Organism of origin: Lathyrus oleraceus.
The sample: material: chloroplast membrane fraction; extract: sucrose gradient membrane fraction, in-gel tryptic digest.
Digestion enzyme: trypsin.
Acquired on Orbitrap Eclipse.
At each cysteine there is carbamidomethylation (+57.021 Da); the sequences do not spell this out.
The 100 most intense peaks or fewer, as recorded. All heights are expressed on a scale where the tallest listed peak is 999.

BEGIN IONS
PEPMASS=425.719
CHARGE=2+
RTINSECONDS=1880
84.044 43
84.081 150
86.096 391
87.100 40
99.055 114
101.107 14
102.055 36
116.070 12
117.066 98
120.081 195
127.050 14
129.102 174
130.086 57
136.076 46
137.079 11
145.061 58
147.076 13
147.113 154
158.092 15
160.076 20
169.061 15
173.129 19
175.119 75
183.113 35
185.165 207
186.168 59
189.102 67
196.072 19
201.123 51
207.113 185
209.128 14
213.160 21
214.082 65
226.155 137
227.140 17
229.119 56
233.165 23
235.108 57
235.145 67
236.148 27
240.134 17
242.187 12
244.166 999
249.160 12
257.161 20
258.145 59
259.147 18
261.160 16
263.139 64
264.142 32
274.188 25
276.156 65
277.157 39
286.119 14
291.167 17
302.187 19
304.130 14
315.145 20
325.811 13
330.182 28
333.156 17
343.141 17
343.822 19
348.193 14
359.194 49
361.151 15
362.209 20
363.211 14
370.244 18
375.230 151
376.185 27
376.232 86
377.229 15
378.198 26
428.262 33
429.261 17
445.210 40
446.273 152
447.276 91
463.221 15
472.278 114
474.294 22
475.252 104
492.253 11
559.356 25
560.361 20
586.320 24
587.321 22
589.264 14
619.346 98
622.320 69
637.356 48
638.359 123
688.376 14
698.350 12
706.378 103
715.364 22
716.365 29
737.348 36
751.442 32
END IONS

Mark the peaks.
y1: 147.11
y3: 291.17
y4: 378.20
y5: 475.25
y6: 622.32
y7: 737.35
b2: 229.12
b3: 376.19
y1-H2O: 129.10
y1-NH3: 130.09
a2: 201.12
a3: 348.19
imm(K-NH3): 84.08
imm(L/I): 86.10
imm(K): 101.11
imm(F): 120.08
imm(L/I) 13C: 87.10

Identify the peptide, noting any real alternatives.
LDFPSGSK, probability 0.95
Likely interfering peptide: KLQTDELATVR, charge 3, m/z 425.24; its peaks: y1 175.12, b2 242.19, y2 274.19, b3 370.24, y4 446.27, y5 559.36, b5 586.32, b6 715.36